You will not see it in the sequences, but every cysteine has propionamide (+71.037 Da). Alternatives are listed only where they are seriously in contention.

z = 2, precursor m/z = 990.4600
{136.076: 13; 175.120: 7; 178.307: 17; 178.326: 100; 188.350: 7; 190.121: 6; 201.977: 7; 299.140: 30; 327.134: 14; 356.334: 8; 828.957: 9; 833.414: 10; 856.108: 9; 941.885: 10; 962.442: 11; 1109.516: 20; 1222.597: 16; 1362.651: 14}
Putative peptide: YYLNGM(ox)LFETEGEELR [90%]
Monoisotopic mass: 1978.8982 Da
Explained intensity: 44%
Backbone bonds with an ion: 6 of 15
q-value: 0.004
Order not shown by the fragments: L3-M6, T10-L15
Annotated peaks:
136.08	imm. Y
175.12	y1
299.14	a2
327.13	b2
833.41	y7
962.44	y8
1109.52	y9
1222.60	y10
1362.65	y12-CH4SO

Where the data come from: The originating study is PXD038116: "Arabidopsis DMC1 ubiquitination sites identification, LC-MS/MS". Recorded for this sample: organism: Arabidopsis thaliana; material: recombinant DMC1 protein purified from Escherichia coli; treatment: in vitro ubiquitination assay. The enzyme used for digestion was trypsin. Run on Orbitrap Fusion Lumos.